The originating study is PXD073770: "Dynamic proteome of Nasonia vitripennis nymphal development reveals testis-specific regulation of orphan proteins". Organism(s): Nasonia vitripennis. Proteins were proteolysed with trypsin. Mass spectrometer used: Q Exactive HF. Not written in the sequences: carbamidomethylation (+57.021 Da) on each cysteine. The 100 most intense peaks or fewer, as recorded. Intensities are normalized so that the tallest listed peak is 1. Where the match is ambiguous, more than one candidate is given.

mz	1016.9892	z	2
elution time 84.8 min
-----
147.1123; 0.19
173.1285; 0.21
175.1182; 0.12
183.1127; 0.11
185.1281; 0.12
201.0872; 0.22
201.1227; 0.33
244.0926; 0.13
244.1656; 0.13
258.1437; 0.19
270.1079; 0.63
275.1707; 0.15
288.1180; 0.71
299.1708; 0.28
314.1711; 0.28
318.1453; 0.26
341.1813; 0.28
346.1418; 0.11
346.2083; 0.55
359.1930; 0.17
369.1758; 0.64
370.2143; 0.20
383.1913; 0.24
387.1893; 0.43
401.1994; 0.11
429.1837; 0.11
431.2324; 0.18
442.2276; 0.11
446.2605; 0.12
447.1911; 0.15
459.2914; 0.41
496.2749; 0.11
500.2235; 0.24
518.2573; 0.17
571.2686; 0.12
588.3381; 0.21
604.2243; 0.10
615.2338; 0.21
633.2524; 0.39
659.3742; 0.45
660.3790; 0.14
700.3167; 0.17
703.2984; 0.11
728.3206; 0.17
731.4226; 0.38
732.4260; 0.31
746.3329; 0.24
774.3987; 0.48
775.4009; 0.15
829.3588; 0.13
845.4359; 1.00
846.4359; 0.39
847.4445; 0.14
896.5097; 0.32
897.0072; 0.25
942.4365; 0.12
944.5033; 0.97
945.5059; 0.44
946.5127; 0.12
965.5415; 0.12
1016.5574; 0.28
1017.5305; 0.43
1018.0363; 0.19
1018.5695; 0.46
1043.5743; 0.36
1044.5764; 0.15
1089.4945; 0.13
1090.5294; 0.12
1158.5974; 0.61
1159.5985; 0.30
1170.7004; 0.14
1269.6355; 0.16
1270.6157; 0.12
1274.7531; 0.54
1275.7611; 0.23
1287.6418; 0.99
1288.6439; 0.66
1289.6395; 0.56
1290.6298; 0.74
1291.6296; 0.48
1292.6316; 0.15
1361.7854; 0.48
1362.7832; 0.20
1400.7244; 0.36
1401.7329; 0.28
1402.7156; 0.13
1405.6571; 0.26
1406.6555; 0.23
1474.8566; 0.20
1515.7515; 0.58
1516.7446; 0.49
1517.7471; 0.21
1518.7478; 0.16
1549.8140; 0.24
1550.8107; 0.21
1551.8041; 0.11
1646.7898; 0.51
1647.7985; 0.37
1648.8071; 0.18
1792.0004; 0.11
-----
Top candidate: ADTVMDIEDVVADAEIAQK
Estimated confidence: high
Runners-up: n/a
Modified residues: none
Calculated monoisotopic mass: 2031.9671 Da
Cleavages seen: 16 of 18
Precursor neutral mass: 2031.964 Da
Stretches of unproven order: A1-T3
Fragment matches: y1 (147.1123), int. TV-CO (173.1285), int. TV-H2O (183.1127), int. IA (185.1281), int. AE (201.0872), int. TV (201.1227), y2-NH3 (258.1437), b3-H2O (270.1079), y2 (275.1707), b3 (288.1180), int. DVV (314.1711), int. VMD (346.1418), y3 (346.2083), a4 (359.1930), b4-H2O (369.1758), b4 (387.1893), int. EIAQ (442.2276), int. DTVM (447.1911), y4 (459.2914), y5 (588.3381), b6 (633.2524), y6 (659.3742), y6 isotope (660.3790), b7-H2O (728.3206), b7 (746.3329), y7 (774.3987), y7 isotope (775.4009), y8 (845.4359), y8 isotope (846.4359), y8 2nd isotope (847.4445), y9 (944.5033), y9 isotope (945.5059), y9 2nd isotope (946.5127), y10 (1043.5743), y10 isotope (1044.5764), y11 (1158.5974), y11 isotope (1159.5985), y12-H2O (1269.6355), y12-NH3 (1270.6157), y12 (1287.6418), y12 isotope (1288.6439), y12 2nd isotope (1289.6395), y13 (1400.7244), y13 isotope (1401.7329), y14 (1515.7515), y14 isotope (1516.7446), y14 2nd isotope (1517.7471), y14 3rd isotope (1518.7478), y15 (1646.7898), y15 isotope (1647.7985), y15 2nd isotope (1648.8071)